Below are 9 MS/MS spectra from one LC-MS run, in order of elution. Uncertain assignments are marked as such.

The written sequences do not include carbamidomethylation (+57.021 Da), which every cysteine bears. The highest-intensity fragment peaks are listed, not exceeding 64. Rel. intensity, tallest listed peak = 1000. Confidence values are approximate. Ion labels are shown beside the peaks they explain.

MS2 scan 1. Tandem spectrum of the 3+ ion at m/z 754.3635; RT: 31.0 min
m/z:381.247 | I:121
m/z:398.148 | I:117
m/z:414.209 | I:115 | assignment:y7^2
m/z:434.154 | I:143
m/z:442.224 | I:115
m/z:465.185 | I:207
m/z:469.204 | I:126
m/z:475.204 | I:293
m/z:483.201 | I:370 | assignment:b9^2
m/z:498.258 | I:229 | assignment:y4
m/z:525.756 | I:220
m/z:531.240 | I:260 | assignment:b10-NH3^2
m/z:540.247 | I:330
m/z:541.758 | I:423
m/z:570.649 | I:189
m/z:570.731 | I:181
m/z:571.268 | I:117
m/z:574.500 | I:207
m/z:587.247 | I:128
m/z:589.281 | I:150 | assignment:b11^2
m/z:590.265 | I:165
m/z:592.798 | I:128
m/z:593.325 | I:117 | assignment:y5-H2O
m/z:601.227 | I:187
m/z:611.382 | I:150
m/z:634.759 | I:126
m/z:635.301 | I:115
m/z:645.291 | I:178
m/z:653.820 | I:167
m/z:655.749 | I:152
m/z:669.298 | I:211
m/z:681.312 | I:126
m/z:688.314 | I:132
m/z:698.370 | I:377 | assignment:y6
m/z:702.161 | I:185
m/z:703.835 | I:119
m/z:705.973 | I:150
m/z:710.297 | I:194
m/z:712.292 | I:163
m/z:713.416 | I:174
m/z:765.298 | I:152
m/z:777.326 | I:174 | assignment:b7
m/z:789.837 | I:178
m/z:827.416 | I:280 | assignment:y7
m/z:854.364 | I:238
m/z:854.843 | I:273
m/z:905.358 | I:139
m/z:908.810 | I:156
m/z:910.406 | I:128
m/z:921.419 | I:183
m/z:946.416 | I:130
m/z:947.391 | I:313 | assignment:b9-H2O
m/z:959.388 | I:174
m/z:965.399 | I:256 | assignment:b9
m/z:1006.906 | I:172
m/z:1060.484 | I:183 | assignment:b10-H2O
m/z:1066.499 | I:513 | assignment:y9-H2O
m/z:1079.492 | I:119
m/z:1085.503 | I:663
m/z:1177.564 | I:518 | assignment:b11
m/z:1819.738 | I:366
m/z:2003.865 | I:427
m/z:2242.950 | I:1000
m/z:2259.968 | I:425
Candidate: SVSHHNDTSLVQEESITYSK
ID confidence: high, 90%
Monoisotopic mass: 2260.0608 Da; Cleavages seen: 6 of 19

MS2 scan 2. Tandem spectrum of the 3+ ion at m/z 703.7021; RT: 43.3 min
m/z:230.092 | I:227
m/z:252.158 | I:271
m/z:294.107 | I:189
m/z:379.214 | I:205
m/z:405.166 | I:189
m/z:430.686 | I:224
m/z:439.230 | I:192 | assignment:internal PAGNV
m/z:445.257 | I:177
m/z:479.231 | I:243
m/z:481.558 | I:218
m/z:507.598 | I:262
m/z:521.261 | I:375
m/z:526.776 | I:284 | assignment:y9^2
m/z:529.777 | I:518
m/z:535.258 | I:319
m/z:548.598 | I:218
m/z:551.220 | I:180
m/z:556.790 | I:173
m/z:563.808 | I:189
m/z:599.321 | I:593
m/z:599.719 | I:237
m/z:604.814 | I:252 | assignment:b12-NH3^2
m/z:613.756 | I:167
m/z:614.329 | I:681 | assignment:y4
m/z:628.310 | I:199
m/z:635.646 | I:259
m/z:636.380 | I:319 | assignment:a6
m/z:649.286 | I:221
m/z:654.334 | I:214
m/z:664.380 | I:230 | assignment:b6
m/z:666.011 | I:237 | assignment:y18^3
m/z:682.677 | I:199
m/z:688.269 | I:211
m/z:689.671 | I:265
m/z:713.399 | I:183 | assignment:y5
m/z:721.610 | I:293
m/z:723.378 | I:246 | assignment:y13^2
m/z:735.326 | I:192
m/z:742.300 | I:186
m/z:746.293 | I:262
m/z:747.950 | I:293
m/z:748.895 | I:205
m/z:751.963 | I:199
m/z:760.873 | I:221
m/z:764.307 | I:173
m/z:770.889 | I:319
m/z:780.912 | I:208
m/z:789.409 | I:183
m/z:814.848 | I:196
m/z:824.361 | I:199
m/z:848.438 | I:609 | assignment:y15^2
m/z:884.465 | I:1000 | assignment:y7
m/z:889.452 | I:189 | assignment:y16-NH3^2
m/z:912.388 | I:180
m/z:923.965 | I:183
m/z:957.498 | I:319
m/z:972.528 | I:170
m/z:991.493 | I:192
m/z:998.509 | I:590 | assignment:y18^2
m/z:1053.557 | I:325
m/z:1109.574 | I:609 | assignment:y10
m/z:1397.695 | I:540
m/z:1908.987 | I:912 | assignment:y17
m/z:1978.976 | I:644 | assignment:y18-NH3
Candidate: ISNVHLHAQGPAGNVYYLR
ID confidence: very high, 99%
Monoisotopic mass: 2108.0916 Da; Cleavages seen: 9 of 18; From protein: Cystatin domain-containing protein (GSONMT00019267001, A0A060YT92)

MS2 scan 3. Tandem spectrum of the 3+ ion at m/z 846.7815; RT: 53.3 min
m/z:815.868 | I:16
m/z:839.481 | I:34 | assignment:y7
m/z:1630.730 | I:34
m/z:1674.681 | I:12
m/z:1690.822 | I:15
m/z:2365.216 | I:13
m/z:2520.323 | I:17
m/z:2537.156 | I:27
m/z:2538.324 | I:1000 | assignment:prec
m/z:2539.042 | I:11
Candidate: NSVTSRPLEGEVTTLDNISPPRR
ID confidence: low, 60%

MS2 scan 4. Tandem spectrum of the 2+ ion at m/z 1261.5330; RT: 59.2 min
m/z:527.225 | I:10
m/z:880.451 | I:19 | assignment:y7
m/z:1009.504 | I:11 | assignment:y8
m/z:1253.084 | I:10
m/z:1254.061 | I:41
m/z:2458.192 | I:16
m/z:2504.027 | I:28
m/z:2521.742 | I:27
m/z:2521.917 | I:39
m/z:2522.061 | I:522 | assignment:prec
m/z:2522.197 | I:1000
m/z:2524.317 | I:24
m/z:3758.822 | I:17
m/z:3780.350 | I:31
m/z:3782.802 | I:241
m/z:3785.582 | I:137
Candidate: TSCTLTCEGDTTDAEPVTYSWK
ID confidence: low, 60%

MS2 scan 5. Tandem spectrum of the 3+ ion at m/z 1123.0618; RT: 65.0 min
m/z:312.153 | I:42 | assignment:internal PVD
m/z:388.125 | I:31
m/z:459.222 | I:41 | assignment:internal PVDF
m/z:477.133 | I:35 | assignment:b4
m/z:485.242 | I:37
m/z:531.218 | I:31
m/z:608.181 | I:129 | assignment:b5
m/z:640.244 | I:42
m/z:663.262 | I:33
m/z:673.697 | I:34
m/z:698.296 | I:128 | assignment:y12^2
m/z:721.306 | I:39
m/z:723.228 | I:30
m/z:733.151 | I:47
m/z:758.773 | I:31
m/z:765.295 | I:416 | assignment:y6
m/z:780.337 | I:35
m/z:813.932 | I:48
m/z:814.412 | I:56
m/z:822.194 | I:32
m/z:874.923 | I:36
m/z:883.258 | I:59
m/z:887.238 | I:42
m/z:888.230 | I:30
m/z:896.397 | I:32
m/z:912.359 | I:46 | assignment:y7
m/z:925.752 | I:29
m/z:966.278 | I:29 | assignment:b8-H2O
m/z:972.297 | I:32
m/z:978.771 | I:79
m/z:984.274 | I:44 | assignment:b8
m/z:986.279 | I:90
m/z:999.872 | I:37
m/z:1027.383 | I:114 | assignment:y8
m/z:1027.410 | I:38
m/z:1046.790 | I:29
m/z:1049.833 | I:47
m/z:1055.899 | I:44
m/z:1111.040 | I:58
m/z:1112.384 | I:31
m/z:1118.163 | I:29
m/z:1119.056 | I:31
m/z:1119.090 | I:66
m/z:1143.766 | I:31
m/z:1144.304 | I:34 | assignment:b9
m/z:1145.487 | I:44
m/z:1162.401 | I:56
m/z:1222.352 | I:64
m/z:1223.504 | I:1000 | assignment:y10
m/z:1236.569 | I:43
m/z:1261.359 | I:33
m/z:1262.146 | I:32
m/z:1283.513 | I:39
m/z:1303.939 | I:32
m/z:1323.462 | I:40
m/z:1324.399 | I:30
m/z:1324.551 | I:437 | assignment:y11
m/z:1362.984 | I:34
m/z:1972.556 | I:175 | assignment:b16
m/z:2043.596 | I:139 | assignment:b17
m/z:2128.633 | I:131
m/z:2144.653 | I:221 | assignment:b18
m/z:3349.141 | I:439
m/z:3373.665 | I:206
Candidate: NSDCMDCTCNSCCSGYATPVDFPDDCMK
ID confidence: high, 90%
Monoisotopic mass: 3366.1467 Da; Cleavages seen: 10 of 27

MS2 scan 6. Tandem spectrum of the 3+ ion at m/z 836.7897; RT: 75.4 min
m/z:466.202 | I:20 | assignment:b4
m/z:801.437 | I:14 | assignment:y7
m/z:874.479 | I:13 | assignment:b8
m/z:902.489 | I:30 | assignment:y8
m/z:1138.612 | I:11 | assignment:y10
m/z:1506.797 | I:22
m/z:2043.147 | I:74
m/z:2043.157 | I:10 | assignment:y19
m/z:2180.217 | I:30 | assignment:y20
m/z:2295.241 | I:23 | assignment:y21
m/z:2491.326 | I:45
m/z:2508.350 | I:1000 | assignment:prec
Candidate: NVDHPVVLQGPITHVTDVDAILR
ID confidence: high, 90%
Monoisotopic mass: 2507.3496 Da; Cleavages seen: 7 of 22; From protein: Uncharacterized protein (GSONMT00012332001, A0A060YH37)

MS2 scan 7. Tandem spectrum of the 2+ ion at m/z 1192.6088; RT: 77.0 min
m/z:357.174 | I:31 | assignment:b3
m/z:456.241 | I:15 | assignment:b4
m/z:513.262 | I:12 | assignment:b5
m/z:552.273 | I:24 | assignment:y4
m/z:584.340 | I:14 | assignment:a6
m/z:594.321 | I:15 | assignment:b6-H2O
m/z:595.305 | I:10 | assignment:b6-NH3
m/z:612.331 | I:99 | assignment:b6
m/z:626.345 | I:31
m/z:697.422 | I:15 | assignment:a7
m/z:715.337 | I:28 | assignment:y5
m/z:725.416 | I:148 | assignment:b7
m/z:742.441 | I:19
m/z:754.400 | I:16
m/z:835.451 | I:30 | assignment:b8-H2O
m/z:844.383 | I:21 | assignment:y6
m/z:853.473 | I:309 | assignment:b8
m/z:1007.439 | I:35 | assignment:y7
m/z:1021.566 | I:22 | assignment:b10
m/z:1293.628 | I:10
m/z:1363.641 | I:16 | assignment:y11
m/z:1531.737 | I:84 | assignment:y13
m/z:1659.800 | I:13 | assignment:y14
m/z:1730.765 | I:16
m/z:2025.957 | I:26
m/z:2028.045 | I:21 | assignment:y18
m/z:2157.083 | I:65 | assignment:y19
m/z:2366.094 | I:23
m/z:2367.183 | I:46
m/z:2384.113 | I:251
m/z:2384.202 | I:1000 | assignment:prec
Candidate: VQEVGVLQPAAVSVYEYYNQK
ID confidence: very high, 99%
Monoisotopic mass: 2383.2060 Da; Cleavages seen: 12 of 20

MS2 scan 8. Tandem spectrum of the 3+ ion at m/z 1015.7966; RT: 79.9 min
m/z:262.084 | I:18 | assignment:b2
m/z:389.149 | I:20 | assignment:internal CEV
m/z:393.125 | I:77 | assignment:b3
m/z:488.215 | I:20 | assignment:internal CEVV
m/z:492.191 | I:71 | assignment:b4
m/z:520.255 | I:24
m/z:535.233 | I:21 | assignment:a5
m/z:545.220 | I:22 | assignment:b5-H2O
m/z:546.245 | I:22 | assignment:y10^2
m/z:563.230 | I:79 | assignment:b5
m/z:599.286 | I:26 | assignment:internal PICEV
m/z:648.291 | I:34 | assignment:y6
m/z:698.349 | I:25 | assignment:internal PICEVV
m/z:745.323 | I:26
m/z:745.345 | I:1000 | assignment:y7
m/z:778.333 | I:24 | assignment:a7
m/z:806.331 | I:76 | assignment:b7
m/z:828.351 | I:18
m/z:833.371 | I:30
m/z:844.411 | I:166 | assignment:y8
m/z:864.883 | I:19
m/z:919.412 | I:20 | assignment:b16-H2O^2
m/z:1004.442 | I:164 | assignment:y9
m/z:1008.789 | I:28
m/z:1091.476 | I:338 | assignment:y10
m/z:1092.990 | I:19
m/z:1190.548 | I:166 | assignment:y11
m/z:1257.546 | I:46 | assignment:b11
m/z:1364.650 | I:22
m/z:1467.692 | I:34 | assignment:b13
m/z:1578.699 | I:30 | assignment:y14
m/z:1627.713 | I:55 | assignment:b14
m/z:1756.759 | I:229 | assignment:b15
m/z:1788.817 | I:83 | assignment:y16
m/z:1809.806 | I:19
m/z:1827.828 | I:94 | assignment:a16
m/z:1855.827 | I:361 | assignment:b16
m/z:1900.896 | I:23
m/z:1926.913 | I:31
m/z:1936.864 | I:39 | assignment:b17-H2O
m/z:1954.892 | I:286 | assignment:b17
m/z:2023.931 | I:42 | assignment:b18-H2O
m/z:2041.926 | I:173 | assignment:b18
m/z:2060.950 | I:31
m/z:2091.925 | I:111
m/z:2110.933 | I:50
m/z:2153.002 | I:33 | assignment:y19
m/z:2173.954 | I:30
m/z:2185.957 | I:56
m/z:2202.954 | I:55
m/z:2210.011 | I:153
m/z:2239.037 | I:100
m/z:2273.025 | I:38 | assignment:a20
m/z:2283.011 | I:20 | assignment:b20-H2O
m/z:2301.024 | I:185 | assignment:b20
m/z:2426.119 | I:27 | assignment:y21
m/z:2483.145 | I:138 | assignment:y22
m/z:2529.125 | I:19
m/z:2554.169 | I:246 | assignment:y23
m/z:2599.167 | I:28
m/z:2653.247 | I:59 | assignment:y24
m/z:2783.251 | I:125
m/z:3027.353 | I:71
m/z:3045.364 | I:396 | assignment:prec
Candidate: TCMVAGWSNHLPICEVVSCVPEATDGR
ID confidence: very high, 99%
Monoisotopic mass: 3044.3613 Da; Cleavages seen: 17 of 26

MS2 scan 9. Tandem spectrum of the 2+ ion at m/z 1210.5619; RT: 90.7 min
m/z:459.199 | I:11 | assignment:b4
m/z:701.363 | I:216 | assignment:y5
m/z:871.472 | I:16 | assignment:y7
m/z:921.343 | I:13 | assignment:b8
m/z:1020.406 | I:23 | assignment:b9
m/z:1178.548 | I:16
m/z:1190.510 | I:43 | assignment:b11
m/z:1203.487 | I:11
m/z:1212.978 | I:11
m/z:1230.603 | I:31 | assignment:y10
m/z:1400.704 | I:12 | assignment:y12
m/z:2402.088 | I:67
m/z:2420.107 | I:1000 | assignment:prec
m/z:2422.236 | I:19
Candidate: CQGIEM[Oxidation]DAVAVTEEGIPYFFK
ID confidence: high, 90%
Monoisotopic mass: 2419.1076 Da; Cleavages seen: 6 of 20

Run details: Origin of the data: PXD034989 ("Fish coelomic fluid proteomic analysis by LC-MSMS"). Proteins were digested with trypsin. Tandem mass spectra were obtained on timsTOF Pro.